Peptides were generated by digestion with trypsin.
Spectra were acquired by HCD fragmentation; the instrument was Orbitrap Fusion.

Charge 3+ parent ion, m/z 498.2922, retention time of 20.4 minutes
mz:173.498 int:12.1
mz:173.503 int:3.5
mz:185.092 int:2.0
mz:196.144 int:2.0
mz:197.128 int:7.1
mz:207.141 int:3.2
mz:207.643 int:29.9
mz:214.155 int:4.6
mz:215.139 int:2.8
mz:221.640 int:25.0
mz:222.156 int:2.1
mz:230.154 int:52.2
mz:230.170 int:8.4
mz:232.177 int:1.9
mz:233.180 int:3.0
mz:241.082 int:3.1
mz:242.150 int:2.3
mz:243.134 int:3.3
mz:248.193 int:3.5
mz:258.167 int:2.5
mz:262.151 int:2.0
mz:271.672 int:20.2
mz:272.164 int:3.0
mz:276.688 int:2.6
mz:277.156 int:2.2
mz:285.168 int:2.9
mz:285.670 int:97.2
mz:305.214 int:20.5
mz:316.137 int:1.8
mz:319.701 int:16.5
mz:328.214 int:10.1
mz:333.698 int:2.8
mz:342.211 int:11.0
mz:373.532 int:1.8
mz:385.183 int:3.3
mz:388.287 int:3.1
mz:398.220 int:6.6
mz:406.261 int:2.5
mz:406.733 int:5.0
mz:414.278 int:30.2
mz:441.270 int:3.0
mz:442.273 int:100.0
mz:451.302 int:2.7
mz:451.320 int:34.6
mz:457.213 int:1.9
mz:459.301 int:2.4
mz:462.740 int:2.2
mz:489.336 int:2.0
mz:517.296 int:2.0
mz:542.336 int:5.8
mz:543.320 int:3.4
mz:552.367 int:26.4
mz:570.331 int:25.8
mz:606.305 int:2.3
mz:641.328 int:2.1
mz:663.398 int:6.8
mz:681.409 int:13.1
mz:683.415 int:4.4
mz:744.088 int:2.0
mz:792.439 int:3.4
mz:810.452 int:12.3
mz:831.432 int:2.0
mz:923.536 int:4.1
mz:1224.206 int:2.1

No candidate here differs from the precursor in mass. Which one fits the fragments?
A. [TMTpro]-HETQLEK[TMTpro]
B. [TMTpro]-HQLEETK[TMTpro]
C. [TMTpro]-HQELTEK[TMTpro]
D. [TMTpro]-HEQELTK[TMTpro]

Result: B, [TMTpro]-HQLEETK[TMTpro].

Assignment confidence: 0.99
What each peak is:
y1 451.320
y2 552.367
y2++ 276.688
y3 681.409
y4 810.452
y5 923.536
b1 442.273
b1++ 221.640
b2 570.331
b2++ 285.670
b3 683.415
b3++ 342.211
b4++ 406.733
y3-H2O 663.398
y4-H2O 792.439
y6-H2O++ 517.296
b2-NH3++ 277.156
b3-NH3++ 333.698
b4-NH3++ 398.220
b5-NH3++ 462.740
a1 414.278
a2 542.336
internal QL-CO 214.155
internal LE-CO 215.139
internal QL 242.150
internal LE 243.134
cleaved tag 305.214